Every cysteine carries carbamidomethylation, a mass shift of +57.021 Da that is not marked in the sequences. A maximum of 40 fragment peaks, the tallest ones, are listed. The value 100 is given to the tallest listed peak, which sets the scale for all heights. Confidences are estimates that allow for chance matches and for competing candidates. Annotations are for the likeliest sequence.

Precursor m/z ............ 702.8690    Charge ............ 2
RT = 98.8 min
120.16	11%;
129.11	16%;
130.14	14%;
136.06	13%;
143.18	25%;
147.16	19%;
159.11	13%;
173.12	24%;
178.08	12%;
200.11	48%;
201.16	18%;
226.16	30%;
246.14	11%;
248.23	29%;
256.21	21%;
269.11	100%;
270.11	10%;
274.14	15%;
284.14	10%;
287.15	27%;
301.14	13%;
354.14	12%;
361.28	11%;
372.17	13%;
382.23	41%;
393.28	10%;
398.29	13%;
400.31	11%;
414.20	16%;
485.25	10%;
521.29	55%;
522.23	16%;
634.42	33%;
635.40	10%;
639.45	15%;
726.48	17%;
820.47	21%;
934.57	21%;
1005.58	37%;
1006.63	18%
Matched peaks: {"y1 +K": 147.16, "y2 +T": 248.23, "y3 +L": 361.28, "y4 +C": 521.29, "y5 +L": 634.42, "y6 +W": 820.47, "y7 +N": 934.57, "y8 +A": 1005.58, "b2 +[Carbamyl]-GV": 200.11, "b3 +S": 287.15, "b4 +L": 400.31, "y1-H2O": 129.11, "b3-H2O": 269.11, "b4-H2O": 382.23, "a4": 372.17, "imm W": 159.11, "y4 13C": 522.23, "y5 13C": 635.40, "y8 13C": 1006.63}
Proposed peptide: [Carbamyl]-GVSLANWLCLTK (confidence 0.85)
Modifications: carbamylation on the N-terminus
Calculated mass: 1403.7231 Da
Error: +0.2 ppm
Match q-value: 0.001
Stretches of unproven order: G1-V2

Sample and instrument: Proteins were subjected to digestion with trypsin. Fragmentation: HCD. Fragment tolerance: 0.5 m/z.